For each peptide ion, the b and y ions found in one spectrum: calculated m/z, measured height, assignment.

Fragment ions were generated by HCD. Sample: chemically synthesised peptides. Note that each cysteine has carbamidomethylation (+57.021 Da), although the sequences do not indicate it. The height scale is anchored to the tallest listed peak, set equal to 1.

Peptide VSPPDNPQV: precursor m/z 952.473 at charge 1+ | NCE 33
246.145; 0.02 (y2) | 343.198; 0.23 (y3) | 457.241; 0.04 (y4) | 610.283; 0.06 (b6) | 669.320; 0.10 (y6) |
766.373; 1.00 (y7) | 835.394; 0.02 (b8) | 853.405; 0.02 (y8)

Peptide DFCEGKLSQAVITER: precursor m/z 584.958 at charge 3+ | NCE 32
175.119; 0.29 (y1) | 259.650; 0.05 (y4^2+) | 263.103; 0.21 (b2) | 304.162; 0.07 (y2) | 309.184; 0.02 (y5^2+) |
405.209; 0.48 (y3) | 423.133; 0.14 (b3) | 469.208; 0.02 (b8^2+) | 518.293; 1.00 (y4) | 552.176; 0.02 (b4) |
568.756; 0.04 (b10^2+) | 572.838; 0.05 (y10^2+) | 601.349; 0.27 (y11^2+) | 609.197; 0.03 (b5) | 617.362; 0.56 (y5) |
665.870; 0.17 (y12^2+) | 688.399; 0.54 (y6) | 745.885; 0.59 (y13^2+) | 816.457; 0.13 (y7) | 819.419; 0.02 (y14^2+) |
850.376; 0.07 (b7) | 903.489; 0.43 (y8) | 937.408; 0.04 (b8) | 1016.573; 0.29 (y9) | 1065.467; 0.03 (b9) |
1136.504; 0.05 (b10) | 1144.668; 0.02 (y10) | 1201.690; 0.05 (y11)

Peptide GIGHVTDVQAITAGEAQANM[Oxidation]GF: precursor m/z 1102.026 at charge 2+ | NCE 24
365.193; 0.04 (b4) | 370.143; 0.20 (y3) | 464.262; 0.08 (b5) | 484.186; 0.32 (y4) | 555.223; 0.26 (y5) |
565.309; 0.05 (b6) | 680.336; 0.10 (b7) | 683.282; 0.20 (y6) | 754.319; 0.24 (y7) | 760.889; 0.04 (b16^2+) |
779.405; 0.27 (b8) | 883.361; 0.06 (y8) | 907.463; 0.32 (b9) | 917.458; 0.05 (b19^2+) | 940.383; 0.35 (y9) |
978.500; 0.33 (b10) | 990.976; 0.28 (b20^2+) | 1011.420; 0.23 (y10) | 1019.487; 0.04 (b21^2+) | 1091.584; 1.00 (b11) |
1112.468; 0.69 (y11) | 1192.632; 0.28 (b12) | 1225.552; 0.07 (y12) | 1263.669; 0.37 (b13) | 1296.589; 0.10 (y13) |
1320.691; 0.10 (b14) | 1424.647; 0.06 (y14) | 1449.733; 0.20 (b15) | 1520.770; 0.20 (b16) | 1523.716; 0.03 (y15) |
1648.829; 0.17 (b17) | 1719.866; 0.19 (b18) | 1833.909; 0.05 (b19)

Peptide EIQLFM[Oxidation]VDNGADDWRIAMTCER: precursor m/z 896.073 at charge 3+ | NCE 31
175.119; 0.25 (y1) | 243.134; 0.14 (b2) | 371.193; 0.42 (b3) | 484.277; 0.07 (b4) | 518.755; 0.06 (y8^2+) |
565.240; 0.05 (y4) | 611.795; 1.00 (y9^2+) | 669.308; 0.26 (y10^2+) | 767.317; 0.07 (y6) | 790.851; 0.10 (y13^2+) |
847.872; 0.61 (y14^2+) | 880.402; 0.05 (y7) | 905.386; 0.38 (y15^2+) | 954.920; 0.51 (y16^2+) | 1028.438; 0.36 (y17^2+) |
1061.490; 0.05 (b18^2+) | 1101.972; 0.48 (y18^2+) | 1106.519; 0.05 (b9) | 1158.514; 0.19 (y19^2+) | 1222.582; 0.16 (y9)

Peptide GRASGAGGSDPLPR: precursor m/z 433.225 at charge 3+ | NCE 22
136.589; 0.01 (y2^2+) | 175.119; 0.01 (y1) | 214.130; 0.01 (b2) | 241.658; 0.47 (y4^2+) | 250.632; 0.01 (b6^2+) |
272.172; 0.14 (y2) | 279.143; 0.04 (b7^2+) | 299.171; 0.08 (y5^2+) | 307.654; 0.08 (b8^2+) | 351.170; 0.07 (b9^2+) |
371.198; 0.01 (y7^2+) | 372.199; 0.02 (b4) | 385.256; 0.06 (y3) | 408.683; 0.11 (b10^2+) | 429.220; 0.05 (b5) |
435.227; 0.01 (y9^2+) | 457.210; 0.02 (b11^2+) | 482.309; 1.00 (y4) | 500.258; 0.26 (b6) | 513.752; 0.01 (b12^2+) |
557.279; 0.15 (b7) | 562.278; 0.01 (b13^2+) | 597.336; 0.12 (y5) | 614.300; 0.17 (b8) | 684.367; 0.04 (y6) |
701.333; 0.08 (b9) | 741.389; 0.02 (y7) | 816.359; 0.17 (b10) | 913.412; 0.01 (b11)

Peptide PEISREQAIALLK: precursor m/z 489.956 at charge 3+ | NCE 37
147.113; 1.00 (y1) | 227.103; 0.57 (b2) | 260.197; 0.61 (y2) | 340.187; 0.03 (b3) | 373.281; 0.17 (y3) |
420.714; 0.34 (b7^2+) | 444.318; 0.14 (y4) | 456.233; 0.89 (b8^2+) | 512.775; 0.19 (b9^2+) | 548.293; 0.12 (b10^2+) |
564.840; 0.12 (y10^2+) | 621.382; 0.25 (y11^2+) | 685.904; 0.35 (y12^2+) | 911.458; 0.55 (b8) | 1024.542; 0.17 (b9) |
1095.579; 0.49 (b10) | 1208.663; 0.10 (b11)

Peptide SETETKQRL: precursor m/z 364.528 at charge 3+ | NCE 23
132.102; 0.02 (y1) | 217.082; 0.15 (b2) | 272.682; 0.03 (y4^2+) | 323.206; 0.21 (y5^2+) | 387.727; 0.05 (y6^2+) |
416.262; 0.12 (y3) | 438.251; 1.00 (y7^2+) | 502.772; 0.27 (y8^2+) | 544.357; 0.06 (y4) | 645.404; 0.16 (y5) |
774.447; 0.02 (y6)

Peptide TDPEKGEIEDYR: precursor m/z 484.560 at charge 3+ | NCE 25
175.119; 0.01 (y1) | 217.082; 0.25 (b2) | 286.140; 0.01 (b5^2+) | 291.630; 0.01 (y4^2+) | 314.135; 0.01 (b3) |
338.182; 0.19 (y2) | 348.172; 0.01 (y5^2+) | 379.172; 0.01 (b7^2+) | 435.714; 0.01 (b8^2+) | 441.204; 0.01 (y7^2+) |
443.177; 0.01 (b4) | 453.209; 0.03 (y3) | 500.235; 0.01 (b9^2+) | 505.251; 0.07 (y8^2+) | 557.749; 0.01 (b10^2+) |
569.772; 0.03 (y9^2+) | 571.272; 0.01 (b5) | 582.252; 0.05 (y4) | 618.299; 1.00 (y10^2+) | 628.294; 0.01 (b6) |
675.812; 0.05 (y11^2+) | 695.336; 0.02 (y5) | 757.336; 0.01 (b7) | 824.378; 0.01 (y6) | 870.420; 0.01 (b8) |
881.400; 0.05 (y7) | 1009.495; 0.02 (y8) | 1138.537; 0.01 (y9)

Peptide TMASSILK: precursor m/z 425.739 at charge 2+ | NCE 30
147.113; 0.07 (y1) | 233.095; 0.16 (b2) | 260.197; 0.18 (y2) | 304.133; 0.02 (b3) | 373.281; 0.03 (y3) |
375.215; 0.01 (y7^2+) | 460.313; 0.04 (y4) | 547.345; 0.15 (y5) | 618.382; 1.00 (y6) | 749.423; 0.14 (y7)

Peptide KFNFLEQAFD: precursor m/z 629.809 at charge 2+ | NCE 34
134.045; 0.17 (y1) | 276.171; 0.04 (b2) | 281.113; 1.00 (y2) | 325.687; 0.09 (b5^2+) | 352.150; 0.04 (y3) |
390.208; 0.28 (b6^2+) | 390.214; 0.28 (b3) | 454.237; 0.07 (b7^2+) | 480.209; 0.04 (y4) | 489.756; 0.10 (b8^2+) |
537.282; 0.20 (b4) | 563.290; 0.02 (b9^2+) | 609.251; 0.01 (y5) | 650.366; 0.34 (b5) | 779.409; 0.38 (b6) |
907.467; 0.34 (b7) | 978.504; 0.56 (b8) | 1125.573; 0.01 (b9)

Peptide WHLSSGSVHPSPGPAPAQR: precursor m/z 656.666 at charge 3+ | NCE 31
175.119; 0.16 (y1) | 324.146; 1.00 (b2) | 397.219; 0.63 (y8^2+) | 437.230; 0.32 (b3) | 471.267; 0.10 (y4) |
489.262; 0.24 (y10^2+) | 496.241; 0.16 (b9^2+) | 557.791; 0.18 (y11^2+) | 588.283; 0.17 (b11^2+) | 696.379; 0.12 (y7) |
722.868; 0.11 (y15^2+) | 766.384; 0.76 (y16^2+) | 793.432; 0.73 (y8) | 822.926; 1.00 (y17^2+) | 854.416; 0.17 (b8) |
880.464; 0.12 (y9) | 977.516; 0.79 (y10) | 991.474; 0.15 (b9)